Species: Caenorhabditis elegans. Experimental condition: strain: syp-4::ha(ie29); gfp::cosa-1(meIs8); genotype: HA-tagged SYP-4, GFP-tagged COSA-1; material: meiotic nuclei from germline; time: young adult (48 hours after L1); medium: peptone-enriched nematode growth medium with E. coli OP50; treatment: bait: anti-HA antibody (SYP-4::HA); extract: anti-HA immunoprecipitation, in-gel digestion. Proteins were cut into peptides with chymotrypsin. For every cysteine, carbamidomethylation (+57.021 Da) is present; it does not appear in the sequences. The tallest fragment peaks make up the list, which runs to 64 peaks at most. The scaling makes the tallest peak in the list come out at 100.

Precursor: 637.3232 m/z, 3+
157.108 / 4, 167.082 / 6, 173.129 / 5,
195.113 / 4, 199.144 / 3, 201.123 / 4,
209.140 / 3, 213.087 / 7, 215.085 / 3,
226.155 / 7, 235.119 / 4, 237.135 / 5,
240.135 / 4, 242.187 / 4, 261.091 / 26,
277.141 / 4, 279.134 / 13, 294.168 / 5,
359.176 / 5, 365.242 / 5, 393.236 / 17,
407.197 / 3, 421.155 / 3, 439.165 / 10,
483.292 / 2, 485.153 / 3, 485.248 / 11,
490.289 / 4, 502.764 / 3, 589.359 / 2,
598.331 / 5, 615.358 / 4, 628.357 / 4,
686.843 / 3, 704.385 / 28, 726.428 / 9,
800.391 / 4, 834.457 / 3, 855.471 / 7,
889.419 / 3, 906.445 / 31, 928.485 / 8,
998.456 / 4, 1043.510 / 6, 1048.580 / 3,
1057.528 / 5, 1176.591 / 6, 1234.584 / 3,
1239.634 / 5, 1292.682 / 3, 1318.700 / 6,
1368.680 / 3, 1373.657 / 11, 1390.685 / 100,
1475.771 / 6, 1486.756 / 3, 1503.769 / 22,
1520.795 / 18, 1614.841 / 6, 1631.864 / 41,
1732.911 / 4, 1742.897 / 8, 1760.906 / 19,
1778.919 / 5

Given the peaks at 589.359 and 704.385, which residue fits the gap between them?
The match is aspartate (D): gap 115.026, residue mass 115.027.

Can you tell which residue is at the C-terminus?
Methionine (M)

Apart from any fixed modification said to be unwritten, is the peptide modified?
None.

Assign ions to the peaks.
407.20,y_3 +KEM
502.76,y_8++
294.17,b_2 +RH
393.24,b_3 +V
490.29,b_4 +P
589.36,b_5 +V
704.39,b_6 +D
906.45,b_8 +SD
1176.59,b_10 +NR
1390.69,b_12 +VD
1503.77,b_13 +L
1631.86,b_14 +K
1760.91,b_15 +E
261.09,y_2-H2O
359.18,y_6-NH3++
800.39,y_14-NH3++
277.14,b_2-NH3
237.14,b_4-NH3++
889.42,b_8-NH3
1373.66,b_12-NH3
686.84,b_12-H2O++
1614.84,b_14-NH3
1742.90,b_15-H2O
365.24,a_3
1475.77,a_13
1732.91,a_15
242.19,internal-LK
485.25,internal-DNRV

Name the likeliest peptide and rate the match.
RHVPVDSDNRVDLKEM (0.99)

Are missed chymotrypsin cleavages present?
1 missed: after L13.

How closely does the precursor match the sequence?
With a calculated m/z of 637.3231, the error comes to +0.1 ppm.

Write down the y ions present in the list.
y3 and y8.